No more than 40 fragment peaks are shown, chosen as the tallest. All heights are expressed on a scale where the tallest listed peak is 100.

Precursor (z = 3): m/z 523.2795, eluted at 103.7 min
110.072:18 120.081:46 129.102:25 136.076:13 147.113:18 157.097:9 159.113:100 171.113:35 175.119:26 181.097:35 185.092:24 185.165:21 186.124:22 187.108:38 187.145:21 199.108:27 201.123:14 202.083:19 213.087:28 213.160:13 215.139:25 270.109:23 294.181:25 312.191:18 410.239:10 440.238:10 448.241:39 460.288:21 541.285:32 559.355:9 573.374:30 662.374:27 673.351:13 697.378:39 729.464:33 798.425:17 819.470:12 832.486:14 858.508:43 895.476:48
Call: PTLVFDPTGVTHQR (prob. 0.99)
Theoretical neutral mass: 1566.8154 Da
Mass error: +0.8 ppm
Share of listed intensity explained: 58%
Bond coverage: 8 of 13
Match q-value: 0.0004
Protein match: Cytochrome c oxidase subunit 4 (CELE_F36A2.7, P90860)
Protein positions: 133-146
Assignments:
895.476: y8
120.081: immonium F
448.241: y8++
697.378: y6
171.113: a2
181.097: b2-H2O
541.285: y4
213.087: internal-DP
199.108: b2
175.119: y1
294.181: b3-H2O
215.139: internal-TL
129.102: internal-GV-CO
185.092: internal-DP-CO
185.165: internal-LV-CO
187.145: internal-TL-CO
110.072: immonium H
312.191: b3
798.425: y7
201.123: internal-VT
673.351: b6
213.160: internal-LV
440.238: y3
157.097: internal-GV

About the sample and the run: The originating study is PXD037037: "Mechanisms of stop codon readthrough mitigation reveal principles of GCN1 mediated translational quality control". Species in the dataset: Caenorhabditis elegans and Homo sapiens. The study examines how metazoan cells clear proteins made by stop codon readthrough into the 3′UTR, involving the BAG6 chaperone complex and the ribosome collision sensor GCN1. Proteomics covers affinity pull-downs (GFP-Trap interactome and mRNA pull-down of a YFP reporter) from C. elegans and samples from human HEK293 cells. Digestion of the proteins employed trypsin. Instrument: Q Exactive HF (fragmentation by HCD).